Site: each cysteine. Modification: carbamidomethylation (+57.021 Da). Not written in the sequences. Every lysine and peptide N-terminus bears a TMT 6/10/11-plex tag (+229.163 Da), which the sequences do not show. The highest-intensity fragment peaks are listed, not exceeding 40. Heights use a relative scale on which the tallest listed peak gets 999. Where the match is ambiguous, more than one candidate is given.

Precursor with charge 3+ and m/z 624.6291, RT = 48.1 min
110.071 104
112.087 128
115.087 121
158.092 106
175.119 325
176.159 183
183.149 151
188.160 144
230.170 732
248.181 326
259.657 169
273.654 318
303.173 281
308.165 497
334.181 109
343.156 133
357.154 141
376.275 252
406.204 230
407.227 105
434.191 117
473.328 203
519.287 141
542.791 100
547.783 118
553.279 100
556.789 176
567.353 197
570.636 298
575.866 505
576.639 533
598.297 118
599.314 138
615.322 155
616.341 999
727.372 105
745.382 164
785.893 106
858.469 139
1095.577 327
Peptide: CRS(+79.97)PGM(+15.99)LEPLGSSR, probability 0.99
Precursor error: +1.1 ppm; Bonds covered: 9 of 13; Species: Homo sapiens; Neutral mass: 1870.865 Da; Stretches of unproven order: C1-R2, P4-G5, G11-S13
Peak assignments:
110.071 104 ?
112.087 128 imm R-17
115.087 121 ?
158.092 106 y_1-17
175.119 325 y_1
176.159 183 ?
183.149 151 ?
188.160 144 ?
230.170 732 cleaved tag
248.181 326 ?
259.657 169 ?
273.654 318 b_2^2
303.173 281 ?
308.165 497 b_3-98^2
334.181 109 ?
343.156 133 ?
357.154 141 b_3^2
376.275 252 ?
406.204 230 y_4
407.227 105 ?
434.191 117 b_5^2
473.328 203 ?
519.287 141 y_5
542.791 100 ?
547.783 118 ?
553.279 100 ?
556.789 176 ?
567.353 197 ?
570.636 298 ?
575.866 505 ?
576.639 533 ?
598.297 118 ?
599.314 138 y_6-17
615.322 155 b_3-98
616.341 999 y_6
727.372 105 y_7-18
745.382 164 y_7
785.893 106 ?
858.469 139 y_8
1095.577 327 y_11-64

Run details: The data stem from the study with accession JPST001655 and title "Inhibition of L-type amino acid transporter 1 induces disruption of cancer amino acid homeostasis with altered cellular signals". Species sampled: Homo sapiens. Sample details: material: biliary tract cancer cells; strain: KKU-213; time: 30 min; extract: Fe(III)-IMAC phosphopeptide enrichment. Protease: trypsin. Spectrometer: Q Exactive.